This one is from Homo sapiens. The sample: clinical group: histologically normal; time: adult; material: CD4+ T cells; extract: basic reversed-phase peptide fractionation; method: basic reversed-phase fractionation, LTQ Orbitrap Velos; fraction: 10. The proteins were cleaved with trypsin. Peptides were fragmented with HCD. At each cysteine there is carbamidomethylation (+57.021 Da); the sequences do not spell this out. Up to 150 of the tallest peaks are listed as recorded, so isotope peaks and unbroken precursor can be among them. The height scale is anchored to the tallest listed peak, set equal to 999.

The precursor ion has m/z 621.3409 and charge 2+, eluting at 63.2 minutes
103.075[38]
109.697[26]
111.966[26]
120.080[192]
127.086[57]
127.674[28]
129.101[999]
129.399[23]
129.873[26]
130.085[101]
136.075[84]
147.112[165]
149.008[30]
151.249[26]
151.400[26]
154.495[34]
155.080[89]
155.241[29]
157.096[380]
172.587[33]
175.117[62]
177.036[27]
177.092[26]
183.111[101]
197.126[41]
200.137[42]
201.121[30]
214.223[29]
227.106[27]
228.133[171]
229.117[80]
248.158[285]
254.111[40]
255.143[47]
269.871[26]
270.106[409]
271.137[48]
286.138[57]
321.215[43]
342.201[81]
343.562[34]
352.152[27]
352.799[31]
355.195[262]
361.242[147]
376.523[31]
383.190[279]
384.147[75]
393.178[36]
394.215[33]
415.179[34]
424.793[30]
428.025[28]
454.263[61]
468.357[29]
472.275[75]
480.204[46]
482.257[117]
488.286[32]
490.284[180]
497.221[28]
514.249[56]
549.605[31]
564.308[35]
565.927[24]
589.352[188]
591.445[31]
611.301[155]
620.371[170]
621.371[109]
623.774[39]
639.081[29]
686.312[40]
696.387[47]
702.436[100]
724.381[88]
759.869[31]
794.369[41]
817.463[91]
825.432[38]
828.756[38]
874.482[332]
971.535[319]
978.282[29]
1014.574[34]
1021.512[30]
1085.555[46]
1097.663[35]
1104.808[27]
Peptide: [Carbamyl]-LNPGDIVELTK
Estimated probability: 99%
Also possible: none in contention
PTMs: carbamylation on the N-terminus; Molecular formula: C54H92N14O19; Monoisotopic mass: 1240.6663 Da; Error: +0.7 ppm; Intensity explained: 62%; Cleavages seen: 10 of 10; Taxon: Homo sapiens; Precursor neutral mass: 1240.667 Da; Order not shown by the fragments: none
Fragment assignments:
127.09,PG-28 internal
129.10,a1
130.09,y1-17
147.11,y1
155.08,PG internal
157.10,b1
201.12,DI-28 internal
229.12,DI internal
248.16,y2
254.11,b2-17
270.11,PGD internal
271.14,b2
286.14,GDI internal
342.20,IVE internal
361.24,y3
383.19,PGDI internal
384.15,NPGD internal
472.28,y4-18
482.26,PGDIV internal
490.28,y4
589.35,y5
611.30,PGDIVE internal
702.44,y6
817.46,y7
874.48,y8
971.54,y9